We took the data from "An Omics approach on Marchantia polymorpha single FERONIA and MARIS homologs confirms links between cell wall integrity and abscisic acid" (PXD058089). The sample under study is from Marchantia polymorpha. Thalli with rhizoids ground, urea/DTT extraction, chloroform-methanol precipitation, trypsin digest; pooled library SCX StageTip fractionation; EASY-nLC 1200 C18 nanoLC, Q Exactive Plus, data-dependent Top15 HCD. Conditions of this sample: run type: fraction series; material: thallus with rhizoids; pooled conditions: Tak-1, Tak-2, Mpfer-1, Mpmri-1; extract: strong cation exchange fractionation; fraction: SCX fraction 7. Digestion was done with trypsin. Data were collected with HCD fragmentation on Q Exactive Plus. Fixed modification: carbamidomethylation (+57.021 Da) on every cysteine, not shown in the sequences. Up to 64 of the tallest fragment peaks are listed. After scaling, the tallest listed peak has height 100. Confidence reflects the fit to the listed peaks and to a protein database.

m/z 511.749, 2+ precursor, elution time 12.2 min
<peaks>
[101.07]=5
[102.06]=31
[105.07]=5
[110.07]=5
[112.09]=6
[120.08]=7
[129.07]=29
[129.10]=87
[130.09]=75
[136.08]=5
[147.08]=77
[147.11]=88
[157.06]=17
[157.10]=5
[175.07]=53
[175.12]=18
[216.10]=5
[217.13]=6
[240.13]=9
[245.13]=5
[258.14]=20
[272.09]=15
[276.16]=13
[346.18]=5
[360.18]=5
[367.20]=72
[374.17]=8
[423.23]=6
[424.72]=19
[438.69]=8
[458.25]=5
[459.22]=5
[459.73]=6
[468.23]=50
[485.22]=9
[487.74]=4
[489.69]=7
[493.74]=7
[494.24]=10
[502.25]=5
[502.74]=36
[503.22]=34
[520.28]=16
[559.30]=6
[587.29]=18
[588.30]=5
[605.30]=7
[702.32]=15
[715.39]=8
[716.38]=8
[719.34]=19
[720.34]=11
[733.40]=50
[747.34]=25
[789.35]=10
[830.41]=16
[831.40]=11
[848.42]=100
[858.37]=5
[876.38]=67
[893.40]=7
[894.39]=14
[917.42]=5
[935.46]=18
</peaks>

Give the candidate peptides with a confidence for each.
1. SSDGRPFEK (0.99)

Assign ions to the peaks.
102.06 imm(E), 112.09 imm(R-NH3), 120.08 imm(F), 129.10 y1-H2O, 130.09 y1-NH3, 147.08 a2, 147.11 y1, 157.06 b2-H2O, 175.07 b2, 217.13 int PF-CO, 245.13 int PF, 258.14 y2-H2O, 272.09 b3-H2O, 276.16 y2, 367.20 y6 2+, 374.17 b7 2+, 423.23 y3, 424.72 y7 2+, 438.69 b8 2+, 458.25 int GRPF, 459.22 y8-H2O 2+, 468.23 y8 2+, 502.74 prec-H2O 2+, 503.22 b5, 520.28 y4, 715.39 y6-H2O, 716.38 y6-NH3, 719.34 a7, 733.40 y6, 747.34 b7, 830.41 y7-H2O, 831.40 y7-NH3, 848.42 y7, 858.37 b8-H2O, 876.38 b8, 935.46 y8

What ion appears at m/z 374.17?
It is b7 2+ at m/z 374.17: the first 7 residues (SSDGRPF), charge 2+.

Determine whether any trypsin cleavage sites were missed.
None were missed.

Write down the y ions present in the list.
y1, y2, y3, y4, y6, y7 and y8.

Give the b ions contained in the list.
b2, b5, b7 and b8.